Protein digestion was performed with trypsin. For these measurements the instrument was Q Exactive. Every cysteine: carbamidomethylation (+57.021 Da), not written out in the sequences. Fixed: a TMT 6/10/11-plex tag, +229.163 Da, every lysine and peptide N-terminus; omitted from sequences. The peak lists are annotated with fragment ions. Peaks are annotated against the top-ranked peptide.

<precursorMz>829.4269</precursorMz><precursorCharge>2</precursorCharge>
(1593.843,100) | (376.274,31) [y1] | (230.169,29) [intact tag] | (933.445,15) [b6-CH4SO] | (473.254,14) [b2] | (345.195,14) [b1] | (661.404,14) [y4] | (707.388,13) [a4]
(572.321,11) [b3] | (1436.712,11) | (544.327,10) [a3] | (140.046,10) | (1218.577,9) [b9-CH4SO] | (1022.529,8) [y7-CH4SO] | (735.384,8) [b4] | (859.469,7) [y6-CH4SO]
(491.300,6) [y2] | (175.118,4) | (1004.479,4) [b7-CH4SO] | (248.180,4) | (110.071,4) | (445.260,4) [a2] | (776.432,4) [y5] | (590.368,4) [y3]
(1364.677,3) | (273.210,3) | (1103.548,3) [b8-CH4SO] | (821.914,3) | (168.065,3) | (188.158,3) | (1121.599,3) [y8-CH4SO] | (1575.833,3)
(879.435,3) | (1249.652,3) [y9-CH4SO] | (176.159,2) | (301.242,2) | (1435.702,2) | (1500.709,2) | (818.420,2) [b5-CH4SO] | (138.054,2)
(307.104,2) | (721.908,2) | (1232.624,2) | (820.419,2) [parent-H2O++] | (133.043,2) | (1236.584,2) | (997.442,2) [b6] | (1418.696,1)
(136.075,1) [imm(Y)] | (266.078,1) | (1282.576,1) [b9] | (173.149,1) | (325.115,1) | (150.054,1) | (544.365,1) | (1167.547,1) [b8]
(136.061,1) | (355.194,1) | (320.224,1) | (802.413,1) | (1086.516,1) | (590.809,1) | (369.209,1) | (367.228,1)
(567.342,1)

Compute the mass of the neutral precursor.
It comes to 1656.839 Da, via (m/z − 1.00728) × 2.

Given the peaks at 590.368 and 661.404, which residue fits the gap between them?
The residue mass of alanine (A) is 71.037, which matches the gap of 71.036.

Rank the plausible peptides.
- DQVYM[+15.9949]DAVDK (secure)

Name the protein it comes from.
Beta-galactosidase (NEMVEDRAFT_v1g161675, A7RQV8), residues 147 to 156.

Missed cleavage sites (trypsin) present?
No missed sites.